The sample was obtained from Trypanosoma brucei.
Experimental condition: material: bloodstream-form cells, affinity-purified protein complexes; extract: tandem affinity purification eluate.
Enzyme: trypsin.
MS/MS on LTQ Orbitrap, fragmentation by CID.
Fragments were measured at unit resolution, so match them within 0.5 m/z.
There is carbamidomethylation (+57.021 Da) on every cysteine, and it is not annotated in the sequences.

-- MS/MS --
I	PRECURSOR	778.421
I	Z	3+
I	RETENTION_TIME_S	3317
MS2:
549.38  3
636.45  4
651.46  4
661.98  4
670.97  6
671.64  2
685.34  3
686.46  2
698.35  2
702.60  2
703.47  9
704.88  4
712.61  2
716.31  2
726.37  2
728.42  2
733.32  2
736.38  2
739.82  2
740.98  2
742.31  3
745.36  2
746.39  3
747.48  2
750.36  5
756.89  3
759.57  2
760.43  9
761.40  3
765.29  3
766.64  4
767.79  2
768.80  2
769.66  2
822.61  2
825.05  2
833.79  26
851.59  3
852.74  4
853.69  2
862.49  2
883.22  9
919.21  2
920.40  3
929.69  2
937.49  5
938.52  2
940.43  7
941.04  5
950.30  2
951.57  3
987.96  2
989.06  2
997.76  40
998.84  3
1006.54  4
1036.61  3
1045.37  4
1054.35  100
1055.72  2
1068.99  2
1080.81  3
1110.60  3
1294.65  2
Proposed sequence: LLINDVVWEADTVEHTPIIR
Chance of being right: 0.90
Modifications: none
Molecular formula: C106H169N27O32
Explained intensity: 52%
Backbone bonds with an ion: 5 of 19
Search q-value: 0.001
From protein: Procyclin-associated gene 1 (PAG1) polypeptide, putative (Tb10.70.1310, Q38B36)
Taxon: Trypanosoma brucei
Matched peaks: y14^2+ 833.79, y15^2+ +V 883.22, y17^2+ +ND 997.76, y18^2+ +I 1054.35, y18^3+ 703.47, y19^2+ +L 1110.60